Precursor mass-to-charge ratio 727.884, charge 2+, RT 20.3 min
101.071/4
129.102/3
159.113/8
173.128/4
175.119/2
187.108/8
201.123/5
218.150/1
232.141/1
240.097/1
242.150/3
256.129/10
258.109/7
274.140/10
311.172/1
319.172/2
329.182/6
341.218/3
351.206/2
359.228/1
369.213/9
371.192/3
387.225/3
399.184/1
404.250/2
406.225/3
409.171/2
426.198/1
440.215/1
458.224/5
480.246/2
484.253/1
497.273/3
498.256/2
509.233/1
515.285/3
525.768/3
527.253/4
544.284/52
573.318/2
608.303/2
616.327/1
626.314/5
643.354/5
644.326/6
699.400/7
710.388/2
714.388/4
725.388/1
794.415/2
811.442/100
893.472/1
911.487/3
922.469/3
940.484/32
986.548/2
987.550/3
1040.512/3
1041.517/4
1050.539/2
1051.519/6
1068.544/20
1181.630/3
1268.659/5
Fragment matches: 175.119 [y1], 232.141 [y2], 319.172 [y3], 544.284 [y5], 643.354 [y6], 714.388 [y7], 811.442 [y8], 406.225 [y8++], 940.484 [y9], 1068.544 [y10], 1181.630 [y11], 1268.659 [y12], 187.108 [b2], 274.140 [b3], 387.225 [b4], 515.285 [b5], 644.326 [b6], 911.487 [b9], 527.253 [y5-NH3], 922.469 [y9-H2O], 1050.539 [y10-H2O], 1051.519 [y10-NH3], 525.768 [y10-H2O++], 256.129 [b3-H2O], 369.213 [b4-H2O], 497.273 [b5-H2O], 498.256 [b5-NH3], 626.314 [b6-H2O], 893.472 [b9-H2O], 159.113 [a2], 359.228 [a4], 616.327 [a6], 173.128 [int(SL-CO)], 201.123 [int(SL)], 240.097 [int(QE-H2O)], 242.150 [int(LQ)], 258.109 [int(QE)], 311.172 [int(SLQ-H2O)], 329.182 [int(SLQ)], 371.192 [int(LQE)], 426.198 [int(QEPA)], 458.224 [int(SLQE)], 101.071 [imm. Q]
Candidates, best first:
#1 SVSLQEPAVPQSGR	99%
PTMs: none; Molecular formula: C61H103N19O22; Theoretical neutral mass: 1453.7525 Da; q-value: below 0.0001; From protein: PDZ domain-containing protein (Amuc_2107, B2UPN8); Taxon: Akkermansia muciniphila; Neutral mass: 1453.753 Da

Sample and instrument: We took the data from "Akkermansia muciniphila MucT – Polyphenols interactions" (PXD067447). Taxonomy: Akkermansia muciniphila ATCC BAA-835. Sample conditions: strain: MucT (ATCC BAA-835); material: cells; medium: basal medium; treatment: vehicle control; time: 21 h. Protease for the digest: trypsin. The spectra come from Orbitrap Exploris 480, and fragmentation was by HCD.